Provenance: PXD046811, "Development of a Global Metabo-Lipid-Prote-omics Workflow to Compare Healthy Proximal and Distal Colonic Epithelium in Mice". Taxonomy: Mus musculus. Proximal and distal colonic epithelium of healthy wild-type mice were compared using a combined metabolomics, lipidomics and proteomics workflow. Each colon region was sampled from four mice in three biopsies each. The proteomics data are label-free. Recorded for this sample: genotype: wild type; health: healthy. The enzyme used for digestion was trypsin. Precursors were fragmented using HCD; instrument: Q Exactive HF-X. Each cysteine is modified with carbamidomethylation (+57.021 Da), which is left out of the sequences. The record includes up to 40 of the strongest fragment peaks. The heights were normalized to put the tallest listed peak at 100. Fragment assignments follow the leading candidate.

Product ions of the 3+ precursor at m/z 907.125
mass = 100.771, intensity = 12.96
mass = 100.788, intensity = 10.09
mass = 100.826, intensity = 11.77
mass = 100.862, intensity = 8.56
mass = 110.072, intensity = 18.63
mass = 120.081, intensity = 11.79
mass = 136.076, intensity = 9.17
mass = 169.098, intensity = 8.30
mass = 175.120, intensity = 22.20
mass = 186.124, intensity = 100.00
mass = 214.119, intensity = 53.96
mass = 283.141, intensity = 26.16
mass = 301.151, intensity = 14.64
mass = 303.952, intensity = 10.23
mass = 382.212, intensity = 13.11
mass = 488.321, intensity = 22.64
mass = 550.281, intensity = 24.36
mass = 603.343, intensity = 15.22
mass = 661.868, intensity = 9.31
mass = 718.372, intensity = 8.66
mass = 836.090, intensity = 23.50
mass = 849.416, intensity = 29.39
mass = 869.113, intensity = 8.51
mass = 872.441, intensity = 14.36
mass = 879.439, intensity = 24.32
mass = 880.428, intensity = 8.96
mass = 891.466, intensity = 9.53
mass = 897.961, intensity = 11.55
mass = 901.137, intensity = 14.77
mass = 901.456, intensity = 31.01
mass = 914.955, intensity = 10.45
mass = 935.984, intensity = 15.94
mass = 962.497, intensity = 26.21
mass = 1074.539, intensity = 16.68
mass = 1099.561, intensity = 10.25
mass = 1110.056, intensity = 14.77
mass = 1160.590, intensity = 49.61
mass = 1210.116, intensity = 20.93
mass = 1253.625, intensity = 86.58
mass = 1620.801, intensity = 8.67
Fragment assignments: 186.12 = a2, 1253.63 = y24^2, 214.12 = b2, 1160.59 = y22^2, 901.46 = precursor-NH3^3, 849.42 = y7, 962.50 = y8, 283.14 = b3-H2O, 550.28 = y9^2, 879.44 = b18^2, 836.09 = y24^3, 488.32 = y4, 175.12 = y1, 1210.12 = y23^2, 110.07 = immonium H, 1074.54 = y20^2, 935.98 = b19^2, 603.34 = y5, 1110.06 = y21^2, 301.15 = b3, 382.21 = b4-H2O, 120.08 = immonium F, 914.96 = y18^2, 1099.56 = y9, 891.47 = b8, 136.08 = immonium Y, 1620.80 = b17, 718.37 = y6, 869.11 = y25^3
Peptide call: NVSVTAYRPLGGSGGGFHLMDDTVIR [99%]
Calculated mass: 2718.3548 Da
Share of listed intensity explained: 86%
Bonds covered: 14 of 25
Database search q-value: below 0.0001
Observed mass: 2718.353 Da
Order taken from the database: Y7-R8, P9-F17, T23-I25